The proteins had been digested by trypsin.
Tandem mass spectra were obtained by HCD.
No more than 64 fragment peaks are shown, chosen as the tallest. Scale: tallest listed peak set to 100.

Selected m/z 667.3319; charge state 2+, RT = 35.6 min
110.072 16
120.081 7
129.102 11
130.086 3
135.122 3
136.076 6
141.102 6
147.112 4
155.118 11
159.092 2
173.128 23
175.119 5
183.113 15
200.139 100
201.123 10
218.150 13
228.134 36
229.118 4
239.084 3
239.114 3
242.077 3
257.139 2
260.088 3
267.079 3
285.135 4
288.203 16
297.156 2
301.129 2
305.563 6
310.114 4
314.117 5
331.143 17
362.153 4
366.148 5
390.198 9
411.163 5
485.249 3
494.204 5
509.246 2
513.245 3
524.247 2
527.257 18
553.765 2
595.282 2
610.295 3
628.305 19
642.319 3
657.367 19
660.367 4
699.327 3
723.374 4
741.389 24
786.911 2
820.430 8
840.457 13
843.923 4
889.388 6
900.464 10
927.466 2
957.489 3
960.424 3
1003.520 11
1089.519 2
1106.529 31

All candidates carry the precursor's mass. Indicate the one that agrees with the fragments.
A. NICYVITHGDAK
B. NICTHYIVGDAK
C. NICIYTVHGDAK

A. Matching b and y ions: 13 for A, 8 for B and 9 for C.

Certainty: 0.99
Interpreted peaks: a2 200.139 | b2 228.134 | y10 1106.529 | y7 741.389 | y6 628.305 | y5 527.257 | b3 331.143 | imm. H 110.072 | y2 218.150 | y8 840.457 | y1-H2O 129.102 | y9 1003.520 | y2-NH3 201.123 | y4 390.198 | imm. Y 136.076 | int CYV 366.148 | int THGD 411.163 | b4 494.204 | b3-NH3 314.117 | y1 147.112 | y7-H2O 723.374 | int HGD 310.114 | y6-H2O 610.295 | int CY-CO 239.084 | int CY 267.079 | y1-NH3 130.086 | int TH 239.114 | y5-H2O 509.246 | y10++ 553.765